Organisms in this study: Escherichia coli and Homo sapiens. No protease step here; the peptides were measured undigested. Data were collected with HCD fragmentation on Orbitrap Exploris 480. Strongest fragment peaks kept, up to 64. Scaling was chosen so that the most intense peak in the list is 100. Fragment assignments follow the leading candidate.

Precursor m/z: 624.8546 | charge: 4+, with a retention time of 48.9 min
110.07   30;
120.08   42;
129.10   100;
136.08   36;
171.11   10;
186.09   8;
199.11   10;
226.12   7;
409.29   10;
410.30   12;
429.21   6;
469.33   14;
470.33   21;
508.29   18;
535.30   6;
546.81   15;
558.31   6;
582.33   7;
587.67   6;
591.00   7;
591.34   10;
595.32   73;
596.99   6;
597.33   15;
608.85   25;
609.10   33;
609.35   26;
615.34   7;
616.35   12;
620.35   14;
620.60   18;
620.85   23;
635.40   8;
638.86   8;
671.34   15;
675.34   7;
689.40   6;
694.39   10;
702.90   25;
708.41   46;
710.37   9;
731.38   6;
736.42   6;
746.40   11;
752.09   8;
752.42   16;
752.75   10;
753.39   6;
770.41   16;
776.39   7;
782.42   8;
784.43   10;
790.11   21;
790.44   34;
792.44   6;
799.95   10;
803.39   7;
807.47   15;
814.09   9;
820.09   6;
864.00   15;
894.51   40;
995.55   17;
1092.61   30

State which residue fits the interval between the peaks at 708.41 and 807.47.
Difference 99.06, in line with valine (V) (residue mass 99.07).

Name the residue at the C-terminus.
It is leucine or isoleucine (L/I).

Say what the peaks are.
[(110.07, "imm H"), (136.08, "imm Y"), (171.11, "internal PT-CO"), (186.09, "internal NA"), (199.11, "internal PT"), (226.12, "b2-NH3"), (429.21, "b4"), (508.29, "y4"), (546.81, "y10^2+"), (595.32, "y5"), (615.34, "y11^2+"), (620.35, "prec-H2O^4+"), (620.60, "prec-NH3^4+"), (620.85, "prec-NH3^4+ 13C"), (671.34, "b6"), (694.39, "b12-NH3^2+"), (702.90, "b12^2+"), (708.41, "y6"), (752.09, "y20^3+"), (752.42, "y20^3+ 13C"), (753.39, "b7-NH3"), (770.41, "b7"), (790.11, "y21^3+"), (790.44, "y7-NH3"), (799.95, "y14^2+"), (807.47, "y7"), (864.00, "y15^2+"), (894.51, "y8"), (995.55, "y9"), (1092.61, "y10")]

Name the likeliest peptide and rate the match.
KNADELVKQKIHPTSVISGYRL
How sure: 0.99